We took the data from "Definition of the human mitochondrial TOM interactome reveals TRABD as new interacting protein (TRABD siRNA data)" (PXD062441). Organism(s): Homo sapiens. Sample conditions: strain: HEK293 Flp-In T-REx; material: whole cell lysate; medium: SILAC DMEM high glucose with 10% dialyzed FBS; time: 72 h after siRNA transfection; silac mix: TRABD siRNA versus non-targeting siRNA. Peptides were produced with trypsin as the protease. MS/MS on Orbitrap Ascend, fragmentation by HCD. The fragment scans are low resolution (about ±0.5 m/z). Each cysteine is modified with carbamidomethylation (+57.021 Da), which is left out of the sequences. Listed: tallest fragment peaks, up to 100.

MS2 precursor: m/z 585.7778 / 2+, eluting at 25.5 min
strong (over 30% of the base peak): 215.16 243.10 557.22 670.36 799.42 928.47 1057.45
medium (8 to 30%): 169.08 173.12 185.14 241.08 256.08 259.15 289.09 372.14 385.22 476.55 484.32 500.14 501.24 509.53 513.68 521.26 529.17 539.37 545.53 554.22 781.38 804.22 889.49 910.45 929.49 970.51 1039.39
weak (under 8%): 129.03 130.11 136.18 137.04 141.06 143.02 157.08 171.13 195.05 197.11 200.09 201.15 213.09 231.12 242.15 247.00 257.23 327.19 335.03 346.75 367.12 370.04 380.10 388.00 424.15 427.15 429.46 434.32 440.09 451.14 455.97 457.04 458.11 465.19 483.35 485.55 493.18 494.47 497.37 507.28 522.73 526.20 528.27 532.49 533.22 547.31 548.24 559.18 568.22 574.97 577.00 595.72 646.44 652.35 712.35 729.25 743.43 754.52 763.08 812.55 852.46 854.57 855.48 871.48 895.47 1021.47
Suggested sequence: IEEELGDEAR(+10.01) [99%]
Formula: C41[13C]6H77N9[15N]4O21; Monoisotopic mass: 1169.5440 Da; Precursor mass error: -2.5 ppm; Source protein: Gamma-enolase (ENO2, P09104); Residues: 413-422; Organism: Homo sapiens; Observed mass: 1169.541 Da; Stretches of unproven order: none
Explained peaks: 185.14 -> y1 | 215.16 -> a2 | 243.10 -> b2 | 256.08 -> y2 | 372.14 -> b3 | 385.22 -> y3 | 500.14 -> y4 | 501.24 -> b4 | 529.17 -> y9++ | 557.22 -> y5 | 652.35 -> y6-H2O | 670.36 -> y6 | 781.38 -> y7-H2O | 799.42 -> y7 | 910.45 -> y8-H2O | 928.47 -> y8 | 929.49 -> y8 M+1 | 1039.39 -> y9-H2O | 1057.45 -> y9